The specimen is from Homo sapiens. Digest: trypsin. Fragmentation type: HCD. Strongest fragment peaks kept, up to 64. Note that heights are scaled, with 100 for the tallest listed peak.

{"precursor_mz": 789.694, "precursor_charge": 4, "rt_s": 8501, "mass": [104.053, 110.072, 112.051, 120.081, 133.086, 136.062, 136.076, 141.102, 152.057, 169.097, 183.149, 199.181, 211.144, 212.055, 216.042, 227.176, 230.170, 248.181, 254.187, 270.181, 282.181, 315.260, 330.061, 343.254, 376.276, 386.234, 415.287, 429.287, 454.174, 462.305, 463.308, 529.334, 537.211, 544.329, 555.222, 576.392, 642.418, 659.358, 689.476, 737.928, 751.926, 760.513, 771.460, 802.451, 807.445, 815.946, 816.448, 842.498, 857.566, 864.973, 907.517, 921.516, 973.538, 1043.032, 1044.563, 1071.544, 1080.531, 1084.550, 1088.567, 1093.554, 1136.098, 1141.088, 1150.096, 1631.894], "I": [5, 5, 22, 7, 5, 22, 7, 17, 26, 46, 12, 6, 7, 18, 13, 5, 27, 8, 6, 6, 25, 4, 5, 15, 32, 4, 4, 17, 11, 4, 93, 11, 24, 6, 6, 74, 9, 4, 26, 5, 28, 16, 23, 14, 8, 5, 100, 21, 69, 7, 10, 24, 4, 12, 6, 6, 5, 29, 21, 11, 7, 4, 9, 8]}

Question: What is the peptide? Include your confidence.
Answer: {"(+229.16)-LWLEAMDGK(+229.16)EPIY(+79.97)TLPAIISK(+229.16)": "98%"}

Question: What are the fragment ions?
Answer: 104.053 M immonium, 136.076 Y immonium, 141.102 internal PA-CO, 169.097 internal PA, 183.149 internal PI-CO, 199.181 internal II-CO, 211.144 internal PI, 216.042 Y(ph) immonium, 227.176 internal II, 230.170 tag ion, 282.181 internal LPA, 315.260 a1, 343.254 b1, 376.276 y1, 415.287 internal GK(+229.16), 429.287 y6 2+, 454.174 internal PIY(+79.97), 463.308 y2, 529.334 b2, 544.329 internal GK(+229.16)E, 555.222 internal PIY(+79.97)T, 576.392 y3, 642.418 b3, 659.358 internal DGK(+229.16)E, 689.476 y4, 751.926 b9 2+, 760.513 y5, 771.460 b4, 807.445 b10-H2O 2+, 816.448 b10 2+, 842.498 b5, 857.566 y6, 864.973 b11 2+, 921.516 b12 2+, 973.538 b6, 1043.032 b13 2+, 1084.550 b14-H2O 2+, 1088.567 b7, 1093.554 b14 2+, 1141.088 b15-H2O 2+, 1150.096 b15 2+, 1631.894 b10